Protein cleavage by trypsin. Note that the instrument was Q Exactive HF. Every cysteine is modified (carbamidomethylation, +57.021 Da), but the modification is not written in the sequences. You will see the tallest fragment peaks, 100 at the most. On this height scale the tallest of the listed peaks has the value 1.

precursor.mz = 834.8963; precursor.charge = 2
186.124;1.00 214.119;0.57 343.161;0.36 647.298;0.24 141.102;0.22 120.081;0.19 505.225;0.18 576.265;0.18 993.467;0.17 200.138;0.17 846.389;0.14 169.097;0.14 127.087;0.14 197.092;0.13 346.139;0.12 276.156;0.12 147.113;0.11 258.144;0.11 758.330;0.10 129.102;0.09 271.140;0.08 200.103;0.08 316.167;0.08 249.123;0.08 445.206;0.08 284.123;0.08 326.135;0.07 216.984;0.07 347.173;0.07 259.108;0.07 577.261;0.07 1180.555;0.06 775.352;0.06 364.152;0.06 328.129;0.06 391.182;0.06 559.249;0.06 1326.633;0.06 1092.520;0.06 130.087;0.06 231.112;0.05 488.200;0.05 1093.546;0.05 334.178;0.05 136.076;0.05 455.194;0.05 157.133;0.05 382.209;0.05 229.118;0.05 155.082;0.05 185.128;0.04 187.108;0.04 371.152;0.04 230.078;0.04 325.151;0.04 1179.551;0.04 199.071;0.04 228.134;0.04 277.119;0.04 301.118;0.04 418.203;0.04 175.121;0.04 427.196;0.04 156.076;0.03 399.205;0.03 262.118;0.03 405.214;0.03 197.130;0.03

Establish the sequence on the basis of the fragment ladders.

The precursor is at m/z 834.8963, its charge is 2+, and its neutral mass is 1667.778 Da.

We read the y series from the C-terminus, starting from water plus a proton (19.018):
y1 147.113: +128.095 = K
y2 276.156: +129.043 = E
y3 391.182: +115.026 = D
y4 505.225: +114.043 = N
y5 576.265: +71.040 = A
y6 647.298: +71.033 = A
y7 775.352: +128.054 = Q
y8 846.389: +71.037 = A
y9 993.467: +147.078 = F
y10 1092.520: +99.053 = V
y11 1179.551: +87.031 = S
y12 1326.633: +147.082 = F
Step from the last y ion to MH+: 342.15 = a stretch that the mass alone does not identify

We read the b series from the N-terminus, starting from a proton (1.007):
b2 214.119: +213.112 = a mass that would fit G + R, or N + V
b3 343.161: +129.042 = E
b5 577.261: +234.100 = a mass that would fit A + Y, or F + S, or H + P

Result: (213.112 Da)EFSVFAQAANDEK, incomplete where a mass is shown.

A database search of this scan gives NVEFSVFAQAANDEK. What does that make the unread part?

213.112 Da is NV, whose residues add up to 213.111.
Peptide mass: 1667.779 Da (calculated).

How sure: very high, 99%
Fragment ions:
- y1, 147.11
- y2, 276.16
- y3, 391.18
- y4, 505.23
- y5, 576.27
- y6, 647.30
- y7, 775.35
- y8, 846.39
- y9, 993.47
- y10, 1092.52
- y11, 1179.55
- y12, 1326.63
- b2, 214.12
- b3, 343.16
- b5, 577.26
- y1-H2O, 129.10
- y1-NH3, 130.09
- y2-H2O, 258.14
- y4-NH3, 488.20
- y7-NH3, 758.33
- b2-NH3, 197.09
- b3-H2O, 325.15
- b3-NH3, 326.14
- b5-H2O, 559.25
- a2, 186.12
- int SV-H2O, 169.10
- int SV, 187.11
- int AQ, 200.10
- int VE, 229.12
- int ND, 230.08
- int EF-CO, 249.12
- int EF-H2O, 259.11
- int AQA, 271.14
- int EF, 277.12
- int FSV-H2O, 316.17
- int FSV, 334.18
- int EFS-H2O, 346.14
- int FAQ, 347.17
- int EFS, 364.15
- int SVFA, 405.21
- immonium F, 120.08